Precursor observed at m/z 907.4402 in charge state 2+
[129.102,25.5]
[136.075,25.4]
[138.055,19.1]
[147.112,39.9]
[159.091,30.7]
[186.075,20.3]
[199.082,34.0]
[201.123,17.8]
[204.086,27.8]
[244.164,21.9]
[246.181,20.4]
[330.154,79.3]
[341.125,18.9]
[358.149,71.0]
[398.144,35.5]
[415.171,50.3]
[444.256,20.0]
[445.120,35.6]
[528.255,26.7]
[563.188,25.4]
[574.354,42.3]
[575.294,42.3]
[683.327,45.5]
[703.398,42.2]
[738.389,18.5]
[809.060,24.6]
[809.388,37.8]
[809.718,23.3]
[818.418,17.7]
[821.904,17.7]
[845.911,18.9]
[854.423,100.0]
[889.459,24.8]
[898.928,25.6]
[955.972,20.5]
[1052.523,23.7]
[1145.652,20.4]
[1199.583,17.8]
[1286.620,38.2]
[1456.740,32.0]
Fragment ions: 330.154 -> a2, 358.149 -> b2, 415.171 -> b3, 575.294 -> y5, 703.398 -> y6, 147.112 -> y1, 1286.620 -> y11, 398.144 -> b3-NH3, 1456.740 -> y13, 159.091 -> immonium W, 528.255 -> b4, 898.928 -> parent-NH3++, 129.102 -> y1-H2O, 136.075 -> immonium Y, 889.459 -> y8, 1052.523 -> y9, 341.125 -> b2-NH3, 1199.583 -> y10, 201.123 -> internal LS, 818.418 -> y7, 821.904 -> y14++
Peptide candidates:
* [Carbamidomethyl]-NWGLSFYADKPETTK (65%)

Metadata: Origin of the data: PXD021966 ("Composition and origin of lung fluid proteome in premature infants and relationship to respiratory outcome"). The sample comes from Homo sapiens. Experimental condition: material: blood plasma; clinical group: intubated premature infant with lung injury. Digested with trypsin. Fragment spectra were generated by HCD and measured on Q Exactive.